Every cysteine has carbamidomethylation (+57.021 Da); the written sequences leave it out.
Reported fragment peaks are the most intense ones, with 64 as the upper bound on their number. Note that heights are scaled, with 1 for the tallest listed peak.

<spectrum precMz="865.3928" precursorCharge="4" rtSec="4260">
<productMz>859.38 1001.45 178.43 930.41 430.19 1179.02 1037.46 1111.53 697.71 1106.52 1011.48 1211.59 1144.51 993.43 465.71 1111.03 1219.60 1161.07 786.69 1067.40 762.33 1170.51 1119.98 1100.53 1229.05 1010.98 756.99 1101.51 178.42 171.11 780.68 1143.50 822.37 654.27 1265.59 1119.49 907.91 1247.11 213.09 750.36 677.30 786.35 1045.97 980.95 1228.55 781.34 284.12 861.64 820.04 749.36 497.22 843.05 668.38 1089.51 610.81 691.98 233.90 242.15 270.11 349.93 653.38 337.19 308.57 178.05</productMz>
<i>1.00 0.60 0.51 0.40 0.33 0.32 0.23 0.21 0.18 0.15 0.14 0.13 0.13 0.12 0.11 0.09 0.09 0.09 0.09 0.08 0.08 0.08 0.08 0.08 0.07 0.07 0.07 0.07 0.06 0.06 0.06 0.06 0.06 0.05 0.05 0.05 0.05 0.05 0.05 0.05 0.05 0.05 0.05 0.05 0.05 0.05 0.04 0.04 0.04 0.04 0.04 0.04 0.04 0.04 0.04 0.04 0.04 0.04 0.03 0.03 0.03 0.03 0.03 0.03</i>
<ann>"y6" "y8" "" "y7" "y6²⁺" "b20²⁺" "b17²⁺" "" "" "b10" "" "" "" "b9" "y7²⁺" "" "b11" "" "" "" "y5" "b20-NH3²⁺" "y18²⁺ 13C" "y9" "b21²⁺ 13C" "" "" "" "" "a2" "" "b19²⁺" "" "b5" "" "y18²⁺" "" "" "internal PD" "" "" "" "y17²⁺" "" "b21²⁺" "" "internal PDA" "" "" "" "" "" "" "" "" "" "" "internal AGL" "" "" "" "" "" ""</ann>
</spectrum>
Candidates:
#1 TPEYYPNAGLIM[Oxidation]NYCRNPDAVAAPYCYTR picked at isotope +2	fairly high, 90%
Modifications: oxidation on M12
Chemical formula: C152H222N40O47S3
From protein: Apolipoprotein(a) (LPA, P08519)
Protein's organism: Homo sapiens

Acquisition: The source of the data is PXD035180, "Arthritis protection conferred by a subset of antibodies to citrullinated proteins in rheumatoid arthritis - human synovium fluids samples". The sample analysed here came from Homo sapiens. Conditions of this sample: material: synovial fluid, immunoprecipitated; clinical group: rheumatoid arthritis. Protease: trypsin. Precursors were fragmented using HCD; instrument: Orbitrap Fusion Lumos.